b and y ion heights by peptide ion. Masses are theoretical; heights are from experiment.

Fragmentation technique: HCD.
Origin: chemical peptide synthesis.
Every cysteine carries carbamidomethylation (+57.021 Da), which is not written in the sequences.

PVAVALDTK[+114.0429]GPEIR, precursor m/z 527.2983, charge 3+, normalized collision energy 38
- 175.119, 13 [y(1)]
- 197.128, 24 [b(2)]
- 257.653, 4 [y(4)^2]
- 268.166, 31 [b(3)]
- 288.203, 25 [y(2)]
- 367.234, 13 [b(4)]
- 407.233, 2 [y(6)^2]
- 417.246, 5 [y(3)]
- 438.271, 15 [b(5)]
- 457.756, 3 [y(7)^2]
- 514.298, 28 [y(4)]
- 551.355, 3 [b(6)]
- 571.320, 100 [y(5)]
- 666.382, 4 [b(7)]
- 767.430, 1 [b(8)]
- 813.458, 15 [y(6)]
- 914.505, 13 [y(7)]
- 1029.532, 17 [y(8)]
- 1142.616, 7 [y(9)]
- 1213.654, 7 [y(10)]

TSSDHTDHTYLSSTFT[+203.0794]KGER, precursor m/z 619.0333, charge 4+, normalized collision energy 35
- 175.119, 75 [y(1)]
- 189.087, 100 [b(2)]
- 361.183, 83 [y(3)]
- 441.173, 74 [b(8)^2]
- 489.278, 75 [y(4)]
- 491.697, 100 [b(9)^2]
- 528.205, 16 [b(5)]
- 573.228, 47 [b(10)^2]
- 629.770, 22 [b(11)^2]
- 673.286, 23 [b(12)^2]
- 744.279, 25 [b(7)]
- 793.405, 55 [y(5)]

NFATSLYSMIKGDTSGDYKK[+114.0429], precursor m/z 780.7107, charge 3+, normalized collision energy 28
- 261.156, 24 [y(1)]
- 262.119, 31 [b(2)]
- 333.156, 21 [b(3)]
- 389.251, 5 [y(2)]
- 434.203, 4 [b(4)]
- 552.314, 15 [y(3)]
- 634.320, 4 [b(6)]
- 663.338, 4 [y(11)^2]
- 667.341, 4 [y(4)]
- 724.362, 8 [y(5)]
- 772.375, 20 [y(13)^2]
- 811.394, 6 [y(6)]
- 853.906, 31 [y(14)^2]
- 910.448, 11 [y(15)^2]
- 912.442, 7 [y(7)]
- 953.964, 25 [y(16)^2]
- 1004.488, 47 [y(17)^2]
- 1040.007, 81 [y(18)^2]
- 1040.488, 100 [b(19)^2]
- 1084.491, 10 [y(9)]

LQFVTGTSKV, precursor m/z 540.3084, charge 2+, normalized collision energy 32
- 118.086, 2 [y(1)]
- 242.150, 66 [b(2)]
- 246.181, 8 [y(2)]
- 333.213, 9 [y(3)]
- 389.218, 15 [b(3)]
- 434.261, 5 [y(4)]
- 491.282, 20 [y(5)]
- 592.330, 42 [y(6)]
- 691.398, 26 [y(7)]
- 838.467, 100 [y(8)]
- 966.525, 6 [y(9)]

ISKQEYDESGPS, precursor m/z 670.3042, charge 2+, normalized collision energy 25
- 201.123, 7 [b(2)]
- 203.103, 100 [y(2)]
- 260.124, 36 [y(3)]
- 329.218, 4 [b(3)]
- 347.156, 22 [y(4)]
- 457.277, 7 [b(4)]
- 476.199, 7 [y(5)]
- 569.257, 3 [b(10)^2]
- 570.246, 1 [y(10)^2]
- 586.320, 14 [b(5)]
- 591.226, 12 [y(6)]
- 613.762, 3 [y(11)^2]
- 617.783, 6 [b(11)^2]
- 749.383, 13 [b(6)]
- 754.289, 10 [y(7)]
- 864.410, 8 [b(7)]
- 883.332, 2 [y(8)]
- 993.452, 10 [b(8)]
- 1011.390, 3 [y(9)]
- 1080.484, 13 [b(9)]
- 1137.506, 25 [b(10)]
- 1139.485, 6 [y(10)]
- 1226.517, 7 [y(11)]

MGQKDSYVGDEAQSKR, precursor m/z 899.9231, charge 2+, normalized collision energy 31
- 175.119, 32 [y(1)]
- 189.069, 5 [b(2)]
- 303.214, 5 [y(2)]
- 317.128, 36 [b(3)]
- 390.246, 14 [y(3)]
- 445.223, 14 [b(4)]
- 518.305, 9 [y(4)]
- 560.250, 41 [b(5)]
- 589.342, 18 [y(5)]
- 647.282, 14 [b(6)]
- 718.384, 45 [y(6)]
- 741.863, 41 [y(13)^2]
- 805.892, 9 [y(14)^2]
- 810.345, 14 [b(7)]
- 833.411, 14 [y(7)]
- 834.403, 23 [y(15)^2]
- 890.433, 100 [y(8)]
- 909.413, 23 [b(8)]
- 989.501, 59 [y(9)]
- 1081.462, 9 [b(10)]
- 1152.564, 27 [y(10)]
- 1239.596, 50 [y(11)]
- 1354.623, 55 [y(12)]
- 1482.718, 9 [y(13)]

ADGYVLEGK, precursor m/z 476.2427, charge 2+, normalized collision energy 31
- 147.113, 13 [y(1)]
- 187.071, 62 [b(2)]
- 204.134, 71 [y(2)]
- 244.093, 23 [b(3)]
- 333.177, 51 [y(3)]
- 407.156, 4 [b(4)]
- 446.261, 90 [y(4)]
- 545.329, 100 [y(5)]
- 708.393, 19 [y(6)]
- 765.414, 83 [y(7)]
- 880.441, 35 [y(8)]

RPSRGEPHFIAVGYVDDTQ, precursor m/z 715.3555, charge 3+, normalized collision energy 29
- 147.076, 92 [y(1)]
- 248.124, 32 [y(2)]
- 254.161, 2 [b(2)]
- 342.183, 5 [b(6)^2]
- 363.151, 2 [y(3)]
- 459.239, 8 [b(8)^2]
- 478.178, 3 [y(4)]
- 532.773, 16 [b(9)^2]
- 577.246, 2 [y(5)]
- 589.315, 24 [b(10)^2]
- 624.833, 32 [b(11)^2]
- 674.368, 37 [b(12)^2]
- 683.358, 7 [b(6)]
- 702.878, 63 [b(13)^2]
- 784.410, 95 [b(14)^2]
- 833.944, 42 [b(15)^2]
- 891.458, 52 [b(16)^2]
- 948.971, 100 [b(17)^2]
- 999.495, 24 [b(18)^2]

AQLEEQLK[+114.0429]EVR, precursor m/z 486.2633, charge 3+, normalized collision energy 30
- 175.119, 38 [y(1)]
- 200.103, 91 [b(2)]
- 274.187, 28 [y(2)]
- 313.187, 8 [b(3)]
- 323.188, 13 [y(4)^2]
- 379.730, 17 [y(5)^2]
- 403.230, 79 [y(3)]
- 443.759, 8 [y(6)^2]
- 508.280, 13 [y(7)^2]
- 571.272, 4 [b(5)]
- 572.801, 20 [y(8)^2]
- 629.344, 44 [y(9)^2]
- 645.368, 100 [y(4)]
- 758.452, 64 [y(5)]
- 886.510, 27 [y(6)]
- 1015.553, 42 [y(7)]
- 1144.596, 11 [y(8)]

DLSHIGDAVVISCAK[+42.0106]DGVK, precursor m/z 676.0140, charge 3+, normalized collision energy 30
- 147.113, 12 [y(1)]
- 246.181, 1 [y(2)]
- 303.203, 11 [y(3)]
- 405.193, 5 [b(8)^2]
- 410.205, 9 [y(7)^2]
- 418.230, 10 [y(4)]
- 453.209, 8 [b(4)]
- 453.721, 10 [y(8)^2]
- 454.727, 6 [b(9)^2]
- 504.261, 10 [b(10)^2]
- 510.263, 6 [y(9)^2]
- 559.797, 1 [y(10)^2]
- 566.293, 11 [b(5)]
- 588.335, 15 [y(5)]
- 623.315, 2 [b(6)]
- 659.372, 28 [y(6)]
- 738.342, 10 [b(7)]
- 809.379, 47 [b(8)]
- 819.403, 35 [y(7)]
- 906.435, 88 [y(8)]
- 908.447, 100 [b(9)]
- 940.465, 1 [b(18)^2]
- 1007.516, 59 [b(10)]
- 1019.519, 33 [y(9)]
- 1118.587, 8 [y(10)]
- 1120.600, 7 [b(11)]

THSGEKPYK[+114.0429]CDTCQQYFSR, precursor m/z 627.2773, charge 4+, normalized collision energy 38
- 175.119, 25 [y(1)]
- 239.114, 100 [b(2)]
- 262.151, 23 [y(2)]
- 326.146, 15 [b(3)]
- 369.182, 3 [b(7)^2]
- 383.167, 2 [b(4)]
- 409.219, 56 [y(3)]
- 450.714, 3 [b(8)^2]
- 473.210, 4 [b(11)^3]
- 506.893, 4 [b(12)^3]
- 512.210, 16 [b(5)]
- 572.283, 100 [y(4)]
- 640.305, 12 [b(6)]
- 651.798, 3 [b(10)^2]
- 700.341, 51 [y(5)]
- 709.312, 7 [b(11)^2]
- 737.358, 2 [b(7)]
- 759.836, 5 [b(12)^2]
- 828.400, 22 [y(6)]
- 900.421, 4 [b(8)]
- 988.431, 7 [y(7)]
- 1089.478, 3 [y(8)]

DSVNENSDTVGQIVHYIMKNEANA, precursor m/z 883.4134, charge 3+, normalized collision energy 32
- 203.066, 91 [b(2)]
- 204.098, 16 [y(2)]
- 302.135, 31 [b(3)]
- 416.178, 26 [b(4)]
- 518.221, 12 [y(5)]
- 545.220, 48 [b(5)]
- 595.785, 26 [y(10)^2]
- 646.315, 55 [y(6)]
- 701.861, 16 [y(12)^2]
- 777.356, 74 [y(7)]
- 794.401, 100 [y(14)^2]
- 843.935, 38 [y(15)^2]
- 890.440, 43 [y(8)]
- 894.459, 53 [y(16)^2]
- 951.973, 31 [y(17)^2]
- 995.489, 67 [y(18)^2]
- 1052.510, 81 [y(19)^2]
- 1053.503, 62 [y(9)]
- 1117.031, 21 [y(20)^2]
- 1174.053, 50 [y(21)^2]
- 1190.562, 48 [y(10)]
- 1289.631, 28 [y(11)]

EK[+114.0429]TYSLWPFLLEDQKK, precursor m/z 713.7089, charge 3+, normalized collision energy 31
- 147.113, 7 [y(1)]
- 237.121, 3 [b(3)^2]
- 275.208, 4 [y(2)]
- 372.188, 11 [b(2)]
- 380.714, 3 [y(6)^2]
- 403.266, 11 [y(3)]
- 437.256, 5 [y(7)^2]
- 473.235, 5 [b(3)]
- 510.790, 4 [y(8)^2]
- 511.751, 2 [b(7)^2]
- 518.293, 13 [y(4)]
- 559.316, 100 [y(9)^2]
- 633.811, 1 [b(9)^2]
- 636.299, 2 [b(4)]
- 647.336, 23 [y(5)]
- 652.356, 14 [y(10)^2]
- 690.353, 2 [b(10)^2]
- 708.898, 3 [y(11)^2]
- 723.331, 4 [b(5)]
- 752.414, 3 [y(12)^2]
- 760.420, 41 [y(6)]
- 833.946, 3 [y(13)^2]
- 836.415, 30 [b(6)]
- 873.504, 37 [y(7)]
- 884.469, 5 [y(14)^2]
- 1020.572, 21 [y(8)]
- 1022.494, 18 [b(7)]
- 1117.625, 74 [y(9)]
- 1266.615, 1 [b(9)]
- 1303.704, 3 [y(10)]

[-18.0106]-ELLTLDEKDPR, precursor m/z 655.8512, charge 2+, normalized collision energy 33
- 175.119, 6 [y(1)]
- 272.172, 100 [y(2)]
- 338.207, 3 [b(3)]
- 439.255, 6 [b(4)]
- 644.336, 1 [y(5)]
- 759.363, 2 [y(6)]
- 872.447, 1 [y(7)]
- 973.495, 1 [y(8)]
- 1039.531, 13 [b(9)]